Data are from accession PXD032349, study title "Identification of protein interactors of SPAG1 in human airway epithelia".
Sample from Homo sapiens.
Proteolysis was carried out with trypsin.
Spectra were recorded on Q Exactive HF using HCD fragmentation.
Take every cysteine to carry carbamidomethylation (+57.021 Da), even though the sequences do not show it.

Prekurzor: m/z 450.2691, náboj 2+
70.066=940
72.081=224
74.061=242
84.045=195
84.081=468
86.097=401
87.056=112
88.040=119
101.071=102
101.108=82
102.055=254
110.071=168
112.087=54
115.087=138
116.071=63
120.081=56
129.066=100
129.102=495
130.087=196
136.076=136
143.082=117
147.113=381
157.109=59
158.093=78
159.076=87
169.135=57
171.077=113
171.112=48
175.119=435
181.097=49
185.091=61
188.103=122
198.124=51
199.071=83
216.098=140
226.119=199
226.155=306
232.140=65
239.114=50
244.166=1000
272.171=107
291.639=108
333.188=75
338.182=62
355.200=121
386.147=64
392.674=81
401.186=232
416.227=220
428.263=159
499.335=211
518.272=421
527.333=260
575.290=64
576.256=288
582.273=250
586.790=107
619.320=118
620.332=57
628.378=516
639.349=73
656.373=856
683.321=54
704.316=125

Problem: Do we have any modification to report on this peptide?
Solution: No, none.

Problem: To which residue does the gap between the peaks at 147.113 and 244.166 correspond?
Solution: Gap: 97.053 | Match: proline (P) | Residue mass: 97.053

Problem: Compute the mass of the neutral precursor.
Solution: 898.524 Da; that is (m/z − 1.00728) times 2.

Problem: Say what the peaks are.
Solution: 147.113 is y1, 244.166 is y2, 428.263 is b4, 527.333 is b5, 656.373 is b6, 129.102 is y1-H2O, 130.087 is y1-NH3, 226.155 is y2-H2O, 355.200 is y3-H2O, 639.349 is b6-NH3, 499.335 is a5, 628.378 is a6, 70.066 is imm(P), 72.081 is imm(V), 84.045 is imm(E-H2O), 84.081 is imm(K-NH3), 86.097 is imm(L/I), 101.108 is imm(K), 102.055 is imm(E), 112.087 is imm(R-NH3)

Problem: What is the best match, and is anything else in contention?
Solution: RISAVEPK
Certainty: very likely
Likely also present: VPQCPSGR (2+, m/z 450.72): 175.119 is y1, 232.140 is y2, 416.227 is y4, 576.256 is y5, 582.273 is b5, 704.316 is y6